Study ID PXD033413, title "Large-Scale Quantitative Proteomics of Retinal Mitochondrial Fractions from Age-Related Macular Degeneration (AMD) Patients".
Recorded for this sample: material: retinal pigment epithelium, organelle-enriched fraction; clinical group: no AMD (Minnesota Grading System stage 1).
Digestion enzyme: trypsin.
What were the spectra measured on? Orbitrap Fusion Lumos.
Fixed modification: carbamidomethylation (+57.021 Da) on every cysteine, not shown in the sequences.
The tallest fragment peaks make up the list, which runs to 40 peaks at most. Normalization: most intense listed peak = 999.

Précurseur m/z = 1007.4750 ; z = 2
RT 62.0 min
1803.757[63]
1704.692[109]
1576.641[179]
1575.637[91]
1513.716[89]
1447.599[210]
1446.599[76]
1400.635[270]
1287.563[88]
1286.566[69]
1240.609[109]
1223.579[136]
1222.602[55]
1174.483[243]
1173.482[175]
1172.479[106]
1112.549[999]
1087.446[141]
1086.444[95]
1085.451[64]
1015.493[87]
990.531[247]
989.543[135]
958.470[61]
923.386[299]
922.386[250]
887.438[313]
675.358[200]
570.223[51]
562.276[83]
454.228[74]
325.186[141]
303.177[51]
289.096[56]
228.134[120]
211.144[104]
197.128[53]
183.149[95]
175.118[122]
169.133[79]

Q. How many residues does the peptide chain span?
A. 19 amino acid residues.

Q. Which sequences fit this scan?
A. VQDGTLCQPGAPDICVAGR
Est. probability: 99%
Other candidates: none

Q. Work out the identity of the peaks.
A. 1112.549 = y11, 887.438 = y8, 1400.635 = y13, 675.358 = y6, 1223.579 = y12-NH3, 175.118 = y1, 228.134 = b2, 1240.609 = y12, 1513.716 = y14, 1015.493 = y10, 562.276 = y5, 958.470 = y9, 289.096 = CQ internal, 1222.602 = y12-H2O, 303.177 = y3

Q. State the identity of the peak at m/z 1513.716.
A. You are looking at y14 at m/z 1513.716, which corresponds to the last 14 residues (LCQPGAPDICVAGR), charge 1+.

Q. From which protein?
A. ADAMTS-like protein 4 (ADAMTSL4, Q6UY14), residues 437 to 455.

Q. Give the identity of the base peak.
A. For m/z 1112.549, the assignment is y11: the last 11 residues (PGAPDICVAGR), charge 1+.

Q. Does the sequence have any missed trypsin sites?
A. No site was missed.